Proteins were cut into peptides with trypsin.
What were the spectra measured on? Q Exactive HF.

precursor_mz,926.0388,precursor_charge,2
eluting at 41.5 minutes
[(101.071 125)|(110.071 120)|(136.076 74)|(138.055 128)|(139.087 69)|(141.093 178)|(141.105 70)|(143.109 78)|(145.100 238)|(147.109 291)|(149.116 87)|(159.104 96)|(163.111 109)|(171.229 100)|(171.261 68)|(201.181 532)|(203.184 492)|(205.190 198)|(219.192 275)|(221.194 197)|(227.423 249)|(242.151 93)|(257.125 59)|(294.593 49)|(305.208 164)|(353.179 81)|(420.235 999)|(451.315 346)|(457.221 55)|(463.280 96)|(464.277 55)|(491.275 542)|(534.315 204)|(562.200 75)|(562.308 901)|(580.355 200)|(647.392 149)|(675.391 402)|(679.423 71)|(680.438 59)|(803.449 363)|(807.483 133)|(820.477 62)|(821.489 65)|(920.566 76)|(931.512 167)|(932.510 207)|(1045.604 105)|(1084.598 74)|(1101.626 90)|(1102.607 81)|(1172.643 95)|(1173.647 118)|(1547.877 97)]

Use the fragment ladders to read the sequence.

Precursor neutral mass is 1850.063 Da (m/z 926.0388, charge state 2+).

y series, reading in from the C-terminus, initial value water plus a proton (19.018):
y1 451.315: +432.297 = K(+304.21)
y2 580.355: +129.040 = E
y3 679.423: +99.068 = V
y ion 807.483: +128.060 = possibly Q, or A + G
y ion 920.566: +113.083 = L/I
Last y ion to MH+: 930.50 = a gap that this step does not resolve

b ladder (N-terminus first), start = proton (1.007):
b1 420.235: +419.228 = D with the terminal +304.21
b2 491.275: +71.040 = A
b3 562.308: +71.033 = A
b4 675.391: +113.083 = L/I
b5 803.449: +128.058 = Q
b6 931.512: +128.063 = Q
b ion 1172.643: +241.131 = possibly L/I + Q
MH+ less water exceeds the last b ion by 660.42, corresponding to a gap that this step does not resolve

That gives [+304.2054]-DAALQQL(128.060 Da)VEK[+304.2054]; these steps do not settle the rest. I and L are not distinguished.

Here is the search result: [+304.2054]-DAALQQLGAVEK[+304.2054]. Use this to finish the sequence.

The gap of 128.060 is GA, calculated 128.059.
Calculated mass 1850.072 Da; observed 1850.063 Da.

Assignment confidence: almost certain, 99%
Ion assignments: y(1) = 451.315, y(2) = 580.355, y(3) = 679.423, y(5) = 807.483, y(6) = 920.566, b(1) = 420.235, b(2) = 491.275, b(3) = 562.308, b(4) = 675.391, b(5) = 803.449, b(6) = 931.512, b(9) = 1172.643, b(8)-17 = 1084.598, a(2) = 463.280, a(3) = 534.315, a(4) = 647.392, Imm-Q = 101.071, cleaved tag = 305.208, b(9) isotope = 1173.647